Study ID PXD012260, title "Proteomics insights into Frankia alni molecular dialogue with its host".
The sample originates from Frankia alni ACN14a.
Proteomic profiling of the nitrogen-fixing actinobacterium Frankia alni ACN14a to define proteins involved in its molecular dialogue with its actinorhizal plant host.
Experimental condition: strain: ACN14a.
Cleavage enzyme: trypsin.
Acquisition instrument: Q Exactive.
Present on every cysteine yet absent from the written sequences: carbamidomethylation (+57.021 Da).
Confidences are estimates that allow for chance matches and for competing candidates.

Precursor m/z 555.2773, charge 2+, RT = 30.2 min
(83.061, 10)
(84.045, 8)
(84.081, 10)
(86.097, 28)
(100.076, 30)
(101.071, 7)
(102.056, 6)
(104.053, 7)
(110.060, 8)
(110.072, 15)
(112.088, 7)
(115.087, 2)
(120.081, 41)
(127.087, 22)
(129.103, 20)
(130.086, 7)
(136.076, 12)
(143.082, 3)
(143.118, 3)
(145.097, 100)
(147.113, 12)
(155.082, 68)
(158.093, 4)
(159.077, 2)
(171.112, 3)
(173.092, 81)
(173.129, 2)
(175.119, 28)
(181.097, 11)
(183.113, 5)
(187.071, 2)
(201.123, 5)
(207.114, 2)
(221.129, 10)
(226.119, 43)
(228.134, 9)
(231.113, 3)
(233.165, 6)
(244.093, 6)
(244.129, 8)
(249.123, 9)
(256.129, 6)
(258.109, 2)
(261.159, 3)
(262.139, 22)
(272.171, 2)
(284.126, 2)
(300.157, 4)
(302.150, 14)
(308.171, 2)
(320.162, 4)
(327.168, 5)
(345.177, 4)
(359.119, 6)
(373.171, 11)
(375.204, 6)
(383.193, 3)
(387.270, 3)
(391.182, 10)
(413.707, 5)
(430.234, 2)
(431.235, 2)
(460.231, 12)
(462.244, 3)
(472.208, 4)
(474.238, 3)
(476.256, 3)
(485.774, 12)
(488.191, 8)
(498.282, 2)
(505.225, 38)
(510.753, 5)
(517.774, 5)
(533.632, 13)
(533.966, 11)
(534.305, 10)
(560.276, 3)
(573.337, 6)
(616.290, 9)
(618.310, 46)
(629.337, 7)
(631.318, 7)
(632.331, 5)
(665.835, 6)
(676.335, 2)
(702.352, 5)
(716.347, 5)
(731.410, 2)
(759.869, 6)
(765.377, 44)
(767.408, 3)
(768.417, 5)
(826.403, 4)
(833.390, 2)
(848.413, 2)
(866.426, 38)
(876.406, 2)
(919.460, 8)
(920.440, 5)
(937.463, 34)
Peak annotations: 147.113 y1 +K, 262.139 y2 +D, 391.182 y3 +E, 505.225 y4 +N, 618.310 y5 +L, 765.377 y6 +F, 383.193 y6++, 866.426 y7 +T, 937.463 y8 +A, 173.092 b2 +AT, 244.129 b3 +A, 345.177 b4 +T, 848.413 b8, 129.103 y1-H2O, 130.086 y1-NH3, 373.171 y3-H2O, 919.460 y8-H2O, 920.440 y8-NH3, 460.231 y8-H2O++, 510.753 y9-H2O++, 155.082 b2-H2O, 226.119 b3-H2O, 327.168 b4-H2O, 474.238 b5-H2O, 702.352 b7-NH3, 145.097 a2, 221.129 int TF-CO, 228.134 int LN, 231.113 int TF-H2O, 233.165 int FL-CO, 244.093 int NE, 249.123 int TF, 261.159 int FL, 302.150 int ATF-H2O, 320.162 int ATF, 359.119 int NED, 375.204 int FLN, 84.045 E-H2O immonium, 84.081 K-NH3 immonium, 86.097 L/I immonium, 102.056 E immonium, 120.081 F immonium
Putative peptide: ATATFLNEDK
Estimated probability: 0.99
Runners-up: none close
PTMs: none | Monoisotopic mass: 1108.5401 Da | Intensity explained: 69% | Neutral mass: 1108.540 Da | Order not shown by the fragments: A1-T2